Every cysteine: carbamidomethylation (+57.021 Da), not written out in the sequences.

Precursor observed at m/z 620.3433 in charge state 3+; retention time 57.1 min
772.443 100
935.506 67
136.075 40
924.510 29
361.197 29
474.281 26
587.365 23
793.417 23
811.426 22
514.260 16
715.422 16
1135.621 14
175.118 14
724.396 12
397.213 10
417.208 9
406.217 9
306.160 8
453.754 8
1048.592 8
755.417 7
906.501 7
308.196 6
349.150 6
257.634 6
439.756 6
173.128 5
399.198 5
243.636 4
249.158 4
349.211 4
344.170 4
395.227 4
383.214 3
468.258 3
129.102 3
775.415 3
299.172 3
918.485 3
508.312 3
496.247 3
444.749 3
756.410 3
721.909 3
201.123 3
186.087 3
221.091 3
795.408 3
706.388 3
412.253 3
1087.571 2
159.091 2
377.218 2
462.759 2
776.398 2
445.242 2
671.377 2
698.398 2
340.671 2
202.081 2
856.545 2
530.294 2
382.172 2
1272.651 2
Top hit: KNSSPPLSLYGQLLWR 0.99
Calculated mass: 1858.0101 Da
Mass error: -1.1 ppm
Matched intensity: 92%
Annotation:
y1 175.118
y2 361.197
y3 474.281
y4 587.365
y5 715.422
y6 772.443
y7 935.506
y7++ 468.258
y8 1048.592
y9 1135.621
y12++ 721.909
b4 417.208
b5 514.260
b5++ 257.634
b6++ 306.160
b7 724.396
b8 811.426
b8++ 406.217
b9 924.510
b9++ 462.759
b10 1087.571
b12 1272.651
y2-NH3 344.170
y5-NH3 698.398
y6-NH3 755.417
y7-NH3 918.485
b4-H2O 399.198
b5-H2O 496.247
b7-H2O 706.388
b8-H2O 793.417
b8-H2O++ 397.213
b9-H2O 906.501
b9-H2O++ 453.754
internal LS-CO 173.128
internal GQ 186.087
internal LS 201.123
internal NS 202.081
internal YG 221.091
internal GQL 299.172
internal PPL 308.196
internal YGQ 349.150
internal SPPL 395.227
internal GQLL 412.253
internal PPLSL 508.312
internal PPLSLY 671.377
imm Y 136.075
imm W 159.091

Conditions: organism=Homo sapiens. Proteolysis was carried out with trypsin. These are HCD spectra.